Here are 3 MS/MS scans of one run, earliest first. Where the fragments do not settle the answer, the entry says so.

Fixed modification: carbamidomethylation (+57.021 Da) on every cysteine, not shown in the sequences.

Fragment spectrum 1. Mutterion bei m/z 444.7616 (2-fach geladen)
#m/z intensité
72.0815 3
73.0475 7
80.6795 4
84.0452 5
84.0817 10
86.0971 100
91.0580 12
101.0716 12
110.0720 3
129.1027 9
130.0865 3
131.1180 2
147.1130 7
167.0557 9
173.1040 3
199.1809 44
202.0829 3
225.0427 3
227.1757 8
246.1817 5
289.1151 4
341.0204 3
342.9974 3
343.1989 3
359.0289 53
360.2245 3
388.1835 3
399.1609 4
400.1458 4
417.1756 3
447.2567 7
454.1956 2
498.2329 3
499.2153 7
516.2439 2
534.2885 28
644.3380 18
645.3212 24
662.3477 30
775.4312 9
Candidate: not identified
Neutral mass: 887.509 Da

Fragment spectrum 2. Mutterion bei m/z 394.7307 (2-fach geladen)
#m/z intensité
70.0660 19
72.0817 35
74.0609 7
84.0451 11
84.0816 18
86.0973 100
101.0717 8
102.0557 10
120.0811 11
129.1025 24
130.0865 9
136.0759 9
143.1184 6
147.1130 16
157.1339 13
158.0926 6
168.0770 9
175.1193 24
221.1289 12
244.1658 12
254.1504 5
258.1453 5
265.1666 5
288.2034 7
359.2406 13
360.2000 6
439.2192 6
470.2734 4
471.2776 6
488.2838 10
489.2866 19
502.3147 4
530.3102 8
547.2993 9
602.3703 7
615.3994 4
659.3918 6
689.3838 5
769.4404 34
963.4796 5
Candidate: VVSENIK
ID confidence: 0.40
Also possible: VDSLNIK (0.15)
Neutral mass: 787.447 Da
Peaks accounted for (best match): 147.11 -> y1 +K, 689.38 -> y6, 129.10 -> y1-H2O, 130.09 -> y1-NH3, 72.08 -> immonium V, 84.05 -> immonium E-H2O, 84.08 -> immonium K-NH3, 86.10 -> immonium L/I, 102.06 -> immonium E

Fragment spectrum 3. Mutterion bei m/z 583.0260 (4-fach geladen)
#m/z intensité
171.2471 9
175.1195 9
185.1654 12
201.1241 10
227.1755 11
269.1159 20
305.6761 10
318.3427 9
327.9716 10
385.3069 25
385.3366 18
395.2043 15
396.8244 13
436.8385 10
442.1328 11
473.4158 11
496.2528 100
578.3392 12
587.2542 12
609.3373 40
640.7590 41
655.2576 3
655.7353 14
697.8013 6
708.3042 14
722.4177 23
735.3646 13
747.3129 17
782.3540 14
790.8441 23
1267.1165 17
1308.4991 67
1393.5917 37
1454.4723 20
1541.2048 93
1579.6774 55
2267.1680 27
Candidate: not identified
Neutral mass: 2328.075 Da

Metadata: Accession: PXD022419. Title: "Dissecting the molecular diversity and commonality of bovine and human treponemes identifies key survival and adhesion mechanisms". Experimental condition: organism: Treponema phagedenis; material: cell pellet. Proteins were proteolysed with trypsin. The data come from Q Exactive.